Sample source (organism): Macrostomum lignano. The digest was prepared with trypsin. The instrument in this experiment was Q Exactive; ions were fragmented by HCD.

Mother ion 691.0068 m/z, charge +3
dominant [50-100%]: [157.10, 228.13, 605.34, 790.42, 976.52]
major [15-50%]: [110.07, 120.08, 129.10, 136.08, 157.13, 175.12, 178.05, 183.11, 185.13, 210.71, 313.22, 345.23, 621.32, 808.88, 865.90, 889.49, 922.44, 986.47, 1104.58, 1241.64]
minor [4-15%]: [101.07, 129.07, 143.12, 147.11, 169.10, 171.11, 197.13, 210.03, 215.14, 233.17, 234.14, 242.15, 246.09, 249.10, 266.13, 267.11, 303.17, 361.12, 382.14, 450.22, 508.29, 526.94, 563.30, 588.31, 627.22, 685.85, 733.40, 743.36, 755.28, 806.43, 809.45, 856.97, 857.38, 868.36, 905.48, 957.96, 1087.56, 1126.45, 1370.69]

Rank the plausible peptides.
VGAINMDEHQSVGQPYGIR
Chance of being right: 99%
Other possibilities: none

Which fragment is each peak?
157.10	b2
605.34	y5
228.13	b3
790.42	y7
976.52	y9
1104.58	y10
129.10	a2
865.90	y15^2
157.13	int. AI-CO
175.12	y1
110.07	immonium H
986.47	y18^2
185.13	int. AI
136.08	immonium Y
922.44	y16^2
889.49	y8
345.23	y3
621.32	y11^2
1241.64	y11
808.88	y14^2
857.38	y15-NH3^2
101.07	immonium Q
303.17	y5^2
267.11	int. EH
1087.56	y10-NH3
588.31	y5-NH3
733.40	y6
266.13	int. HQ
743.36	y13^2
246.09	int. NM
508.29	y4
249.10	int. EH-H2O
242.15	int. GAI
171.11	int. GI
361.12	int. NMD
129.07	int. GA
1370.69	y12
143.12	int. GI-CO
382.14	int. DEH
685.85	y12^2
957.96	y17^2

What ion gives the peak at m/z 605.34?
The ion at m/z 605.34 is y5, corresponding to the last 5 residues (PYGIR), charge 1+.

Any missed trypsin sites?
No missed cleavages.